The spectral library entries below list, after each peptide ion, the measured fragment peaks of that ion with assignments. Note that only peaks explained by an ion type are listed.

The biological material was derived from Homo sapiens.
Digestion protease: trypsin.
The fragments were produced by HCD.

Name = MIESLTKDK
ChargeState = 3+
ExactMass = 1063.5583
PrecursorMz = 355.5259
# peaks
102.055 15 <E immonium>
104.053 100 <M immonium>
129.102 93 <y(1)-H2O>
130.086 35 <y(1)-NH3>
147.113 40 <y(1)>
173.129 28 <internal-SL-CO>
197.128 17 <internal-LT-H2O>
201.123 18 <internal-SL>
215.139 57 <internal-LT>
217.137 81 <a(2)>
230.150 30 <internal-TK>
243.134 33 <internal-IE>
244.131 14 <y(2)-H2O>
262.139 39 <y(2)>
302.687 7 <y(5)²⁺>
345.177 13 <internal-TKD>
372.226 7 <y(3)-H2O>
390.235 27 <y(3)>
401.719 34 <y(7)-H2O²⁺>
473.270 7 <y(4)-H2O>
491.282 52 <y(4)>
604.366 21 <y(5)>
691.398 79 <y(6)>
802.432 14 <y(7)-H2O>
820.439 41 <y(7)>
Estimated confidence: 99%

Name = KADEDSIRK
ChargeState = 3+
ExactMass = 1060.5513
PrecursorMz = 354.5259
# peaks
101.108 9 <a(1)>
102.056 40 <E immonium>
112.088 24 <R-NH3 immonium>
129.103 100 <y(1)-H2O>
130.087 42 <y(1)-NH3>
147.113 44 <y(1)>
159.077 46 <internal-AD-CO>
183.114 13 <b(2)-NH3>
187.072 48 <internal-AD>
208.653 10 <y(3)²⁺>
217.083 25 <internal-DE-CO>
245.077 23 <internal-DE>
252.170 90 <y(4)²⁺>
285.203 11 <y(2)-H2O>
286.189 17 <y(2)-NH3>
298.140 24 <b(3)-NH3>
303.215 49 <y(2)>
309.684 18 <y(5)²⁺>
315.168 16 <b(3)>
348.850 93 <prec-NH3³⁺>
357.226 7 <internal-SIR>
365.200 45 <y(6)-H2O²⁺>
374.205 28 <y(6)²⁺>
416.300 40 <y(3)>
422.714 9 <y(7)-H2O²⁺>
427.185 18 <b(4)-NH3>
431.719 60 <y(7)²⁺>
444.208 12 <b(4)>
458.231 20 <b(8)²⁺>
467.237 91 <y(8)²⁺>
503.332 61 <y(4)>
542.212 20 <b(5)-NH3>
559.238 16 <b(5)>
600.347 8 <y(5)-H2O>
618.358 59 <y(5)>
729.388 11 <y(6)-H2O>
747.401 32 <y(6)>
862.430 17 <y(7)>
Estimated confidence: 99%

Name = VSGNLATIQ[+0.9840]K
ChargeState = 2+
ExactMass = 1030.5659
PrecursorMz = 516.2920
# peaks
129.102 12 <y(1)-H2O>
130.087 6 <y(1)-NH3>
145.097 22 <internal-AT-CO>
147.113 12 <y(1)>
159.113 41 <a(2)>
169.097 4 <b(2)-H2O>
172.072 3 <internal-GN>
173.092 16 <internal-AT>
187.108 34 <b(2)>
200.140 7 <internal-NL-CO>
215.139 3 <internal-TI>
226.119 8 <b(3)-H2O>
228.135 6 <internal-NL>
258.144 8 <y(2)-H2O>
259.104 8 <internal-SGN>
276.158 11 <y(2)>
285.155 3 <internal-GNL>
341.145 3 <b(4)-NH3>
358.173 4 <b(4)>
372.187 5 <internal-SGNL>
389.239 10 <y(3)>
454.226 3 <b(5)-NH3>
458.241 4 <y(9)-NH3²⁺>
490.287 24 <y(4)>
507.285 3 <prec-H2O²⁺>
543.314 5 <y(5)-H2O>
561.325 40 <y(5)>
674.409 21 <y(6)>
788.450 10 <y(7)>
827.462 3 <y(8)-H2O>
828.449 7 <y(8)-NH3>
845.473 81 <y(8)>
914.491 8 <y(9)-H2O>
915.483 11 <y(9)-NH3>
932.504 100 <y(9)>
Estimated confidence: 99%

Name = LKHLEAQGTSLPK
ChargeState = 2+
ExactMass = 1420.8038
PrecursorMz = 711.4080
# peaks
101.071 3 <Q immonium>
110.071 33 <H immonium>
129.102 67 <y(1)-H2O>
130.087 4 <y(1)-NH3>
147.113 18 <y(1)>
223.155 13 <internal-HL-CO>
224.176 4 <b(2)-H2O>
226.155 20 <y(2)-H2O>
242.186 19 <b(2)>
244.165 91 <y(2)>
251.150 27 <internal-HL>
361.234 19 <b(3)-H2O>
379.245 9 <b(3)>
492.325 7 <b(4)>
582.312 8 <y(11)-NH3²⁺>
590.820 100 <y(11)²⁺>
602.351 9 <y(6)>
621.369 4 <b(5)>
654.868 18 <y(12)²⁺>
692.413 3 <b(6)>
702.408 3 <prec-H2O²⁺>
730.412 8 <y(7)>
801.442 27 <y(8)>
820.464 3 <b(7)>
912.480 4 <y(9)-H2O>
930.487 56 <y(9)>
1043.571 47 <y(10)>
1065.564 9 <b(10)>
1160.638 11 <b(11)-H2O>
1178.652 19 <b(11)>
1180.638 19 <y(11)>
Estimated confidence: 99%